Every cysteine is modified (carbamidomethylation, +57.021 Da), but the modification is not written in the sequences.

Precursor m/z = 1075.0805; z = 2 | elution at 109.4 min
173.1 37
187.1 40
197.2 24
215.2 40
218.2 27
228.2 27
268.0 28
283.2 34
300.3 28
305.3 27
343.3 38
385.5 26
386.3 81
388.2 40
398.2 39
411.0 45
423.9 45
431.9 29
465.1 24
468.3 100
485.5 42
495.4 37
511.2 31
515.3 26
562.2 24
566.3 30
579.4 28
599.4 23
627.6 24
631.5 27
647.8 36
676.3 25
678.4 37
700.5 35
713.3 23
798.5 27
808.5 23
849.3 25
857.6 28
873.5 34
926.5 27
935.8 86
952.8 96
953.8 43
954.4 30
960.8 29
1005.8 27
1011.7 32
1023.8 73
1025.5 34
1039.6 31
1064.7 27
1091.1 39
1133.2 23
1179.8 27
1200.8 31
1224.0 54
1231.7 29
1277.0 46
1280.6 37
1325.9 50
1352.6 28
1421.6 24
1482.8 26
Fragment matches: 218.2 y2, 386.3 y4, 485.5 y5, 952.8 y10, 1023.8 y11, 1224.0 y13, 215.2 b2, 515.3 b5, 678.4 b6, 926.5 b8, 1005.8 y11-H2O, 197.2 b2-H2O, 398.2 b4-H2O, 808.5 b7-NH3, 1179.8 b11-H2O, 187.1 a2, 953.8 y10 M+1
Putative peptide: DVSNVYFTSLAPSLAVVPAAK, 0.90
Modifications: none; Formula: C99H157N23O30; Explained intensity: 31%; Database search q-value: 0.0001; Species: Deinococcus radiodurans; Stretches of unproven order: D1-V2, S3-V5, F7-T8, S9-L10, P12-V16, P18-A19, A20-K21

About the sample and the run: Proteins were digested with trypsin. Fragmented by HCD. Fragment m/z values are accurate only to about 0.5.